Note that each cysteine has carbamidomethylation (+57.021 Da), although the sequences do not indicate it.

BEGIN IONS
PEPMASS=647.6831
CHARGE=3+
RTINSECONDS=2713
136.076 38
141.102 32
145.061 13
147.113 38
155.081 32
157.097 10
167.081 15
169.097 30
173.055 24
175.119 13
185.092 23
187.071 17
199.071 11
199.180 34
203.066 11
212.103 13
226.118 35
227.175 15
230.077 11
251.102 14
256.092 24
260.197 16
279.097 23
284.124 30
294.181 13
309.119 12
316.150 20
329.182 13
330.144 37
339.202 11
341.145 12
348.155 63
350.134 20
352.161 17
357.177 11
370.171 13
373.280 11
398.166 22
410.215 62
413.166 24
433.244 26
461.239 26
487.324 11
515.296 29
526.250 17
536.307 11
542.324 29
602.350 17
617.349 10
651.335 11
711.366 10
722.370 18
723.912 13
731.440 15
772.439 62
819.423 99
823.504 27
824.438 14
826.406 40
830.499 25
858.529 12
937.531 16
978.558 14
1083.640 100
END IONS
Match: N(deam)GGPAPSYLPQLKEDILK
Assignment confidence: very high
Alternatives: none found
Formula: C88H141N21O28 | Precursor mass error: +1.0 ppm | Explained intensity: 40% | Bond coverage: 10 of 17 | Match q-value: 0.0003 | Protein: Cell division topological specificity factor (minE, B6EIV6) | Protein positions: 31-48 | Observed mass: 1940.027 Da
Identified fragments: y9 1083.64, PSY internal 348.16, y13++ 772.44, y1 147.11, immonium Y 136.08, PSY-H2O internal 330.14, GPA internal 226.12, y9++ 542.32, PSYL internal 461.24, b2 173.06, b5 398.17, y2 260.20, a5 370.17, a2 145.06, y12++ 723.91, GGP internal 212.10, b4-H2O 309.12, y7 858.53, LPQ internal 339.20, b3 230.08, y3 373.28, PQLKED internal 711.37, y5 617.35

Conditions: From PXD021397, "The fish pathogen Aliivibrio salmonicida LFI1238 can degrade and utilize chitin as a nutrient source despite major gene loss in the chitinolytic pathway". The sample was prepared from Aliivibrio salmonicida LFI1238. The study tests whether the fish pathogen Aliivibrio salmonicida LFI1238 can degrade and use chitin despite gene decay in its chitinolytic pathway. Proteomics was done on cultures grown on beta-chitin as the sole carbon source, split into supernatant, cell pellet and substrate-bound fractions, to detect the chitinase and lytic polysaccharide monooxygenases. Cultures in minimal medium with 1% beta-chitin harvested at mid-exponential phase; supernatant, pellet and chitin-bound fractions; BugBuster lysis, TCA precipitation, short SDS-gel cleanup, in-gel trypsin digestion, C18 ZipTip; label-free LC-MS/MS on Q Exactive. The sample: strain: LFI1238; medium: minimal medium with 1% beta-chitin as sole carbon source; time: mid-exponential phase. The sample was digested using trypsin. The peptide ions were fragmented by HCD; the mass spectrometer was Q Exactive.